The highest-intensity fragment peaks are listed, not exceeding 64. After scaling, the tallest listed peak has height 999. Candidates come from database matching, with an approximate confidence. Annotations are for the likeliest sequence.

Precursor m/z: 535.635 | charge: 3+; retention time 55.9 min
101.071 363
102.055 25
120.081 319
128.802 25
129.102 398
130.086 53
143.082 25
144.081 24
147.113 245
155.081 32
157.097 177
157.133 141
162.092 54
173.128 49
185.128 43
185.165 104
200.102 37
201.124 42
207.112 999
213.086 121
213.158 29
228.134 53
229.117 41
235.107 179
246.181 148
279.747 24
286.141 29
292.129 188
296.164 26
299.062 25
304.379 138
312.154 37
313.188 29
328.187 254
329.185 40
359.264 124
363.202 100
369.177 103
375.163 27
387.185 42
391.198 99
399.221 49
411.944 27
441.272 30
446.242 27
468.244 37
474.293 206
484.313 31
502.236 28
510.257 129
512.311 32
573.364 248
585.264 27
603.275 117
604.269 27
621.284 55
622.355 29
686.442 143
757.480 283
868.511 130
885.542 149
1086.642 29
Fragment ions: no assignments
Proposed sequence: unidentified
Measured neutral mass: 1603.883 Da

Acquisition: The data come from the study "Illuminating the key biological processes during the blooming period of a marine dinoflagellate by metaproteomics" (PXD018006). The material is from Prorocentrum donghaiense. Recorded for this sample: material: cells (field phytoplankton); setting: coastal sea, dinoflagellate bloom area; extract: tryptic peptides, high-pH reversed-phase fraction. Cleaved with trypsin. Which instrument and fragmentation? Q Exactive HF and HCD.